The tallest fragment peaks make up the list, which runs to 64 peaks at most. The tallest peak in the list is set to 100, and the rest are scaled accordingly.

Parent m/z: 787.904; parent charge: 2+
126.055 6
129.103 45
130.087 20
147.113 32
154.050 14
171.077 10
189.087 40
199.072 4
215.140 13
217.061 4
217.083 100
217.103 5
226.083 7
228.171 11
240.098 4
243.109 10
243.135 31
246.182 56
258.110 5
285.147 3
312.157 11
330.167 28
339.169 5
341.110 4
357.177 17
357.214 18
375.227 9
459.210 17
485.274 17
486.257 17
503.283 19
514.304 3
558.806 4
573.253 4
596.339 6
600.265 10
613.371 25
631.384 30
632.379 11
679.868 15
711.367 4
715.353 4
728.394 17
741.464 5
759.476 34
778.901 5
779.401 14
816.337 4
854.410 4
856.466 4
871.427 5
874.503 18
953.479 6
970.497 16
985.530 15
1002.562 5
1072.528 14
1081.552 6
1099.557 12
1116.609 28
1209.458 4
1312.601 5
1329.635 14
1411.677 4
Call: SELENQDKKQEVK
Match confidence: high, 99%
Alternatives: none found
Modifications: none; Elemental formula: C65H111N19O26; Calculated mass: 1573.7948 Da; Intensity explained: 83%; Bonds covered: 11 of 12; Protein: Cytoplasmic dynein 1 intermediate chain 1 (DYNC1I1, O14576); Protein's organism: Homo sapiens; Order not fixed by the main ion series: S1-E2
Identified fragments: 129.10 -> y1-H2O+; 130.09 -> y1-NH3+; 147.11 -> y1+; 189.09 -> a2+; 199.07 -> b2-H2O+; 215.14 -> int(EL-CO); 217.08 -> b2+; 228.17 -> y2-H2O+; 240.10 -> int(QE-H2O); 243.11 -> int(NQ); 243.14 -> int(EL); 246.18 -> y2+; 258.11 -> int(QE); 312.16 -> b3-H2O+; 330.17 -> b3+; 339.17 -> int(LEN-H2O); 357.18 -> int(LEN); 357.21 -> y3-H2O+; 375.23 -> y3+; 459.21 -> b4+; 485.27 -> y4-H2O+; 486.26 -> y4-NH3+; 503.28 -> y4+; 514.30 -> int(KKQE); 558.81 -> y9++; 573.25 -> b5+; 613.37 -> y5-H2O+; 631.38 -> y5+; 679.87 -> y11++; 741.46 -> y6-H2O+; 759.48 -> y6+; 778.90 -> p-H2O++; 779.40 -> p-NH3++; 816.34 -> b7+; 874.50 -> y7+; 985.53 -> y8-NH3+; 1002.56 -> y8+; 1072.53 -> b9+; 1116.61 -> y9+; 1312.60 -> b11-NH3+; 1329.64 -> b11+; 1411.68 -> b12-NH3+

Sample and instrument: Organism: Homo sapiens. The fragments were produced by HCD.